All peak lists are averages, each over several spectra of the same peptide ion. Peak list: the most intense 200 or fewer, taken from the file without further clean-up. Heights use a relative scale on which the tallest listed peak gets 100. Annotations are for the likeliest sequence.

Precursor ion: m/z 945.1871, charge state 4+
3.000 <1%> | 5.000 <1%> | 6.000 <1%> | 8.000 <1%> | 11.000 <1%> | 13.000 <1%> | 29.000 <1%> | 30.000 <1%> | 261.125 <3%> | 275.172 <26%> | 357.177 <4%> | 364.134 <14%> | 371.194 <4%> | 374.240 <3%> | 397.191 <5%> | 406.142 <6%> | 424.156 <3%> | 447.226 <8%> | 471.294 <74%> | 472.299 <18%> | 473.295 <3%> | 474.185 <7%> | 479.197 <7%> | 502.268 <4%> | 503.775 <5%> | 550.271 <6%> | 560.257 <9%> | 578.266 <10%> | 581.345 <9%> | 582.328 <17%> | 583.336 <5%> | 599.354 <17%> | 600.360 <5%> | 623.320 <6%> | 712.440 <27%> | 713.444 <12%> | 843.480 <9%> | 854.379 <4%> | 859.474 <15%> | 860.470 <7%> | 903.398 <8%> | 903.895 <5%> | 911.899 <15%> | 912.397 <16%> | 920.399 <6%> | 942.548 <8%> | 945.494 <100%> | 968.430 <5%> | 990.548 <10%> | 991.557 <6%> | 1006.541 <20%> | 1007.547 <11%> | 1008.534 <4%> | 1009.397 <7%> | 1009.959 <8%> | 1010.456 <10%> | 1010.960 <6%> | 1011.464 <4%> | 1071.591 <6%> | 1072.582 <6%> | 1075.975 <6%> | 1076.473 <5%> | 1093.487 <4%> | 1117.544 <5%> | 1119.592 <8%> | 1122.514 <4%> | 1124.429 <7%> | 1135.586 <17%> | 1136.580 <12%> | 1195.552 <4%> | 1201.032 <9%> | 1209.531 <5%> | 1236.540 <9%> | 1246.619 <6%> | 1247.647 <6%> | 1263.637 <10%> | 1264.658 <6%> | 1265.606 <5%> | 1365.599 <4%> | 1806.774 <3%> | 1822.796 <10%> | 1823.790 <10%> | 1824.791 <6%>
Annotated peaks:
261.125: int M[Oxidation]I
275.172: y3
357.177: int DIQ
364.134: b3-18
371.194: int IQE
374.240: y4
406.142: int EFM[Oxidation]-18
424.156: int EFM[Oxidation]
471.294: y5
472.299: y5 iso1
473.295: y5 iso2
479.197: b4
503.775: y9^2+
550.271: a5
560.257: b5-18
578.266: b5
582.328: y6-17
583.336: y6-17 iso1
599.354: y6
600.360: y6 iso1
623.320: y11-18^2+
712.440: y7
713.444: y7 iso1
859.474: y8
860.470: y8 iso1
942.548: y9-64
1006.541: y9
1007.547: y9 iso1
1008.534: y9 iso2
1071.591: y10-64
1072.582: y10-64 iso1
1135.586: y10
1136.580: y10 iso1
1246.619: y11-17
1263.637: y11
1264.658: y11 iso1
Assignment: YSMPVPMMN[Deamidated]IIN[Deamidated]GGEHADNNVDIQEFM[Oxidation]IQPVGAK - very low, 25%; YSMPVPMMNIIN[Deamidated]GGEHADNN[Deamidated]VDIQEFM[Oxidation]IQPVGAK - very low, 25%; YSMPVPMMNIIN[Deamidated]GGEHADN[Deamidated]NVDIQEFM[Oxidation]IQPVGAK - very low, 20%; YSMPVPMMNIINGGEHADN[Deamidated]N[Deamidated]VDIQEFM[Oxidation]IQPVGAK - very low, 5%
Too few site-determining ions to place the modification firmly.

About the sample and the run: The analysed material came from Escherichia coli. Peptide fragmentation: HCD.